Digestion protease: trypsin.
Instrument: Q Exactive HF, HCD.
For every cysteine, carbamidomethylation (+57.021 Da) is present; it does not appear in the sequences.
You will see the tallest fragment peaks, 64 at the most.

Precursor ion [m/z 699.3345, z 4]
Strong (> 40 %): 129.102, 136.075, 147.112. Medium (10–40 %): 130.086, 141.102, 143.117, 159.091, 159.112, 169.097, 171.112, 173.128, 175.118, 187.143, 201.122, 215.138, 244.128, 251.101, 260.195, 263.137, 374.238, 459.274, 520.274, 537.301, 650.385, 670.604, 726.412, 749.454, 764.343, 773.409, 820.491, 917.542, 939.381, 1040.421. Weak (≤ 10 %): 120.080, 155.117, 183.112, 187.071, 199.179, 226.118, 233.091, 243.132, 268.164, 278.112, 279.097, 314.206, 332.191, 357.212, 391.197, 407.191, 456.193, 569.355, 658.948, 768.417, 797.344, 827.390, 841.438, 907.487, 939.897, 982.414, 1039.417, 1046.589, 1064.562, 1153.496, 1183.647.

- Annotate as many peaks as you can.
  147.112: y1 | 260.195: y2 | 374.238: y3 | 537.301: y4 | 650.385: y5 | 749.454: y6 | 820.491: y7 | 917.542: y8 | 459.274: y8^2+ | 1046.589: y9 | 1183.647: y10 | 841.438: y14^2+ | 279.097: b2 | 407.191: b3 | 520.274: b4 | 764.343: b6 | 456.193: b7^2+ | 982.414: b8 | 658.948: b16^3+ | 129.102: y1-H2O | 130.086: y1-NH3 | 357.212: y3-NH3 | 797.344: b13-H2O^2+ | 251.101: a2 | 141.102: int PA-CO | 143.117: int AV-CO | 169.097: int PA | 171.112: int AV | 215.138: int IE-CO | 243.132: int IE | 244.128: int DK | 268.164: int PAV | 278.112: int YN | 391.197: int LYN | 136.075: Y immonium

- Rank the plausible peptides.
  YDKIEDM(+15.99)AMM(+15.99)THLHEPAVLYNLK [90%] / YDKIEDM(+15.99)AM(+15.99)MTHLHEPAVLYNLK [5%]

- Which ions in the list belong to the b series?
  b2, b3, b4, b6, b7, b8 and b16.

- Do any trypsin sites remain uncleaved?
  The enzyme failed to cut after K3, giving a count of 1.

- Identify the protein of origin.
  Myosin-2 (Myh2, G3UW82), residues 85 to 107; it is shared, with other genes numbering 2.